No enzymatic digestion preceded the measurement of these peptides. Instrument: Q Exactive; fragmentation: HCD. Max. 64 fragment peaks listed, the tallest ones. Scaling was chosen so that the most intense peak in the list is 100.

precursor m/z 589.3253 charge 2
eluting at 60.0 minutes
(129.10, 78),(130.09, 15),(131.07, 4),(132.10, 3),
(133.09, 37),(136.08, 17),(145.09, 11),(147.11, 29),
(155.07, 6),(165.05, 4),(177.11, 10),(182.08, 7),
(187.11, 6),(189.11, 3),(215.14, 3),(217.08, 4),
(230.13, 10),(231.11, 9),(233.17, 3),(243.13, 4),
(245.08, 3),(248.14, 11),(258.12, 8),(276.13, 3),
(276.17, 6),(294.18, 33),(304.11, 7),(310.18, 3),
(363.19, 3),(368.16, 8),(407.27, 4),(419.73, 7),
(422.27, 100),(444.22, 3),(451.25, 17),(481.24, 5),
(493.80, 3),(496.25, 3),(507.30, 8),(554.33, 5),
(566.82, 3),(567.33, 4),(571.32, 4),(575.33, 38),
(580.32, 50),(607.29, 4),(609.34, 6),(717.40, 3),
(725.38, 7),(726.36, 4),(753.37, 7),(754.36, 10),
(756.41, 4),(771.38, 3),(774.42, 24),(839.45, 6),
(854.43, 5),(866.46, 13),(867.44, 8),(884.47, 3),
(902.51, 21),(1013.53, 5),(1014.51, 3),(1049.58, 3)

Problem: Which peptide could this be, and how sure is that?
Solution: QFKGYFIFK
Match confidence: 0.99

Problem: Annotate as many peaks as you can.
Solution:
m/z 129.10: y1-H2O
m/z 130.09: y1-NH3
m/z 136.08: imm Y
m/z 147.11: y1
m/z 248.14: a2
m/z 258.12: b2-H2O
m/z 276.13: b2
m/z 276.17: y2-H2O
m/z 294.18: y2
m/z 368.16: internal GYF
m/z 407.27: y3
m/z 444.22: b4-NH3
m/z 481.24: internal GYFI
m/z 496.25: internal FKGY
m/z 554.33: y4
m/z 580.32: prec-H2O 2+
m/z 607.29: b5-NH3
m/z 717.40: y5
m/z 753.37: b6-H2O
m/z 754.36: b6-NH3
m/z 771.38: b6
m/z 774.42: y6
m/z 866.46: b7-H2O
m/z 867.44: b7-NH3
m/z 884.47: b7
m/z 902.51: y7
m/z 1013.53: b8-H2O
m/z 1014.51: b8-NH3
m/z 1049.58: y8